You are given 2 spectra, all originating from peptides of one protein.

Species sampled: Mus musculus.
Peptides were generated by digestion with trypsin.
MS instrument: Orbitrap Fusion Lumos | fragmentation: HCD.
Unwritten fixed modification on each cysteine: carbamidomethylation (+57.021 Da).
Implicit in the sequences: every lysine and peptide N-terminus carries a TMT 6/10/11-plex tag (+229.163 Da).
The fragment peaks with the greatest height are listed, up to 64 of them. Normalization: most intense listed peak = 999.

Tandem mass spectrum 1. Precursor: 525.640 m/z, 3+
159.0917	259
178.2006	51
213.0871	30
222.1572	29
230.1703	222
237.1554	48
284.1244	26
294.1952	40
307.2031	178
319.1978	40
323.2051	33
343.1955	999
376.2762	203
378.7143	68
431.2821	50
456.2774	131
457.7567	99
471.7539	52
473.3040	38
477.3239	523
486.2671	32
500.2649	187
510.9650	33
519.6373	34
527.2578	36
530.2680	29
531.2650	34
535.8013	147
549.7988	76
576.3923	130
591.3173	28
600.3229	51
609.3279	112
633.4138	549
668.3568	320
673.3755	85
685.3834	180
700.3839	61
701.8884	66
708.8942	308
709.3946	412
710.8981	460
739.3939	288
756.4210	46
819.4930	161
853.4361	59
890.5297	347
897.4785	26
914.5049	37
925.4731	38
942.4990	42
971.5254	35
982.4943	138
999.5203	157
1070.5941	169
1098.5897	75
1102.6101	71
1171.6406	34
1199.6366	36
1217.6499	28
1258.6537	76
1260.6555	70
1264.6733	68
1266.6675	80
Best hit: SRPDAWGVTK
Assignment confidence: 0.99
Fragment matches: 376.28 -> y1, 477.32 -> y2, 576.39 -> y3, 633.41 -> y4, 819.49 -> y5, 890.53 -> y6, 1102.61 -> y8, 473.30 -> b2, 237.16 -> b2^2, 685.38 -> b4, 343.20 -> b4^2, 756.42 -> b5, 378.71 -> b5^2, 942.50 -> b6, 471.75 -> b6^2, 999.52 -> b7, 500.26 -> b7^2, 1098.59 -> b8, 549.80 -> b8^2, 1199.64 -> b9, 600.32 -> b9^2, 456.28 -> b2-NH3, 668.36 -> b4-NH3, 739.39 -> b5-NH3, 925.47 -> b6-NH3, 982.49 -> b7-NH3, 591.32 -> b9-H2O^2, 914.50 -> a6, 971.53 -> a7, 1070.59 -> a8, 1171.64 -> a9, 519.64 -> p-H2O^3, 213.09 -> internal-PD, 284.12 -> internal-PDA, 159.09 -> immonium W, 230.17 -> cleaved tag

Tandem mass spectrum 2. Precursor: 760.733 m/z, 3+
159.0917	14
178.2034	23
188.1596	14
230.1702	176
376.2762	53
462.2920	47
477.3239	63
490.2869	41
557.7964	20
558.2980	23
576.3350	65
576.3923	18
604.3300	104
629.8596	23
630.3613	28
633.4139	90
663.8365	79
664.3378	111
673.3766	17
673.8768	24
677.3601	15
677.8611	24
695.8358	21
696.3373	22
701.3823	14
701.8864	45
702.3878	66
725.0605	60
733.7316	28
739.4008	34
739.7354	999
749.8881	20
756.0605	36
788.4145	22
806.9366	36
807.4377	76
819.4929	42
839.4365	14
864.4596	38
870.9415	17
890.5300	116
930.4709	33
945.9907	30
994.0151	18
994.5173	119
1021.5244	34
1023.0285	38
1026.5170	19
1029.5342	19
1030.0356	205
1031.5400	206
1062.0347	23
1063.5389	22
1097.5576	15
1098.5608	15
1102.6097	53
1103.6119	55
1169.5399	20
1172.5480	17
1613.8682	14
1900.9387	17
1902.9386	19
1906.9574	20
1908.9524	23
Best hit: PYNPSM(ox)SRPDAWGVTK
Assignment confidence: 0.99
Fragment matches: 376.28 -> y1, 477.32 -> y2, 576.39 -> y3, 633.41 -> y4, 819.49 -> y5, 890.53 -> y6, 1102.61 -> y8, 629.86 -> y9^2, 673.38 -> y10^2, 490.29 -> b2, 604.33 -> b3, 701.38 -> b4, 788.41 -> b5, 695.84 -> b10^2, 462.29 -> a2, 576.34 -> a3, 739.40 -> p-CH4SO^3, 159.09 -> immonium W, 230.17 -> cleaved tag, 630.36 -> y9^2+i, 673.88 -> y10^2+i, 696.34 -> b10^2+i, 1103.61 -> y8+i

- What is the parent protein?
  Betaine--homocysteine S-methyltransferase 1 (Bhmt, O35490).

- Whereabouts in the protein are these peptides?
  PYNPSMSRPDAWGVTK (362-377), SRPDAWGVTK (368-377).

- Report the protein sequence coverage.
  Coverage = 16/407 residues = 4%.